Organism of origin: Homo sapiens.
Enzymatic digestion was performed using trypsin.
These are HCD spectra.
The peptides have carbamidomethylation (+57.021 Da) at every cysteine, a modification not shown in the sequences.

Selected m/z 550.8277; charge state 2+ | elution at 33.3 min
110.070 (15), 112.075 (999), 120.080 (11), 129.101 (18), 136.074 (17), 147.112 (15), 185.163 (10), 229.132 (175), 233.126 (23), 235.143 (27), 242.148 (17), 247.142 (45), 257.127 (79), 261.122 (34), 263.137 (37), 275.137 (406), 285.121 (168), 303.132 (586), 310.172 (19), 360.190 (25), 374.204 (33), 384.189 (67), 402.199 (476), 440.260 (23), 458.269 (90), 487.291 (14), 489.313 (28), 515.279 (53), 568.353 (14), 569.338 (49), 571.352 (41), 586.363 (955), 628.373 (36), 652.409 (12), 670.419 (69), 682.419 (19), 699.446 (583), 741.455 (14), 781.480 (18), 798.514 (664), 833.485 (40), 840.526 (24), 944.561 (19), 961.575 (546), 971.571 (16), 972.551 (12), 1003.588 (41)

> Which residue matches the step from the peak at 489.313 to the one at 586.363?
Difference 97.050, in line with proline (P) (residue mass 97.053).

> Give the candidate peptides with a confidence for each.
[+42.0106]-PYVLPSVRK
Certainty: 99%

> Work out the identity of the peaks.
a1+ 112.075; y1-H2O+ 129.101; Y immonium 136.074; y1+ 147.112; YV-CO internal 235.143; YV internal 263.137; a2+ 275.137; b2-H2O+ 285.121; b2+ 303.132; a3+ 374.204; b3-H2O+ 384.189; b3+ 402.199; PSVR internal 440.260; a4+ 487.291; y4+ 489.313; b4+ 515.279; y5-H2O+ 568.353; y5-NH3+ 569.338; y5+ 586.363; y6-NH3+ 682.419; y6+ 699.446; y7-NH3+ 781.480; y7+ 798.514; y8+ 961.575

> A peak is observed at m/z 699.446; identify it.
Assignment for m/z 699.446: y6+, i.e. the last 6 residues (LPSVRK), charge 1+.

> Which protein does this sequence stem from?
Aspartate aminotransferase, mitochondrial (GOT2, P00505), residues 74 to 82.